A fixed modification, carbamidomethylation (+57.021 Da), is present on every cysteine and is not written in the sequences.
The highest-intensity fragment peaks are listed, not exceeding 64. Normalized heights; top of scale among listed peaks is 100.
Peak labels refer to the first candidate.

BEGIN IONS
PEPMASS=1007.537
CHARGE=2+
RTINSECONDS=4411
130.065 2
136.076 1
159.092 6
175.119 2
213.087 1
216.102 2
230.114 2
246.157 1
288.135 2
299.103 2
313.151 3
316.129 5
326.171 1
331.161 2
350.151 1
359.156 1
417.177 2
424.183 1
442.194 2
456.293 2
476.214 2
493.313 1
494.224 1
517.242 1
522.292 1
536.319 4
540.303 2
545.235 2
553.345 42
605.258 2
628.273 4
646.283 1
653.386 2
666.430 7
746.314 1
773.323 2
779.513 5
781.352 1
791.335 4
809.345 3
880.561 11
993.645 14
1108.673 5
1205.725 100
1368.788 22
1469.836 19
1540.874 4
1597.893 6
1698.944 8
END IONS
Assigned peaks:
ion	m/z
immonium Y	136.076
immonium W	159.092
y1	175.119
internal PD	213.087
internal TGA	230.114
y2	246.157
a2	288.135
b2	316.129
internal PDI	326.171
internal TGAT	331.161
internal ETGA	359.156
b3	417.177
y4	456.293
a5	517.242
y5-NH3	536.319
internal PDITL	540.303
b5	545.235
y5	553.345
b6-H2O	628.273
b6	646.283
internal PDITLL	653.386
y6	666.430
y7	779.513
a7	781.352
b7-H2O	791.335
b7	809.345
y8	880.561
y9	993.645
y10	1108.673
y11	1205.725
y12	1368.788
y13	1469.836
y14	1540.874
y15	1597.893
y16	1698.944
Suggested sequence: WETGATYPDITLLPPIAR (confident, 99%)
Matched intensity: 93%
Bonds covered: 15 of 17
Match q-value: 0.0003
Order taken from the database: W1-E2, P15-I16

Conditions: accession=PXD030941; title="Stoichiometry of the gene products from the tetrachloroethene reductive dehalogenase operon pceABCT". Cleaved with trypsin. Recorded on Orbitrap Exploris 480.